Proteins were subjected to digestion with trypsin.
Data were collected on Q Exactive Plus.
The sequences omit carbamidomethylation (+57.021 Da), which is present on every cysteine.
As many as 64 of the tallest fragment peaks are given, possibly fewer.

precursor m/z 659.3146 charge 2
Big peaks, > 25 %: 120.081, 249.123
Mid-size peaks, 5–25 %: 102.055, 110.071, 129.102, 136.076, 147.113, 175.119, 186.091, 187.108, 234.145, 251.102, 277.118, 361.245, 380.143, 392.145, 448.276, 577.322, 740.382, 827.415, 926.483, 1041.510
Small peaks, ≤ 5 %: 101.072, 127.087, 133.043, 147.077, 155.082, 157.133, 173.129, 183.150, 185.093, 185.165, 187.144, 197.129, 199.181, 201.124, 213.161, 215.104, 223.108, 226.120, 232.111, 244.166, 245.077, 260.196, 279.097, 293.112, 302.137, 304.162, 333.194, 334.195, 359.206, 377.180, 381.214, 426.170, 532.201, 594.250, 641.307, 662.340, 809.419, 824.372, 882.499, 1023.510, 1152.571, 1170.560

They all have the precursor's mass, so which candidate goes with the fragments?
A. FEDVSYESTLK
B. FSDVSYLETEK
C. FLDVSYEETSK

Choose A, FEDVSYESTLK. b and y ion matches: 12 for A, 2 for B and 3 for C.

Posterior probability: 0.99
Assigned peaks: 120.081 = immonium F, 249.123 = a2, 392.145 = b3, 277.118 = b2, 827.415 = y7, 1041.510 = y9, 129.102 = y1-H2O, 147.113 = y1, 448.276 = y4, 136.076 = immonium Y, 251.102 = internal SY, 187.108 = internal VS, 740.382 = y6, 102.055 = immonium E, 577.322 = y5, 380.143 = internal SYE, 926.483 = y8, 361.245 = y3, 260.196 = y2, 245.077 = internal ED, 1170.560 = y10, 223.108 = internal SY-CO, 293.112 = internal YE, 302.137 = internal DVS, 215.104 = internal DV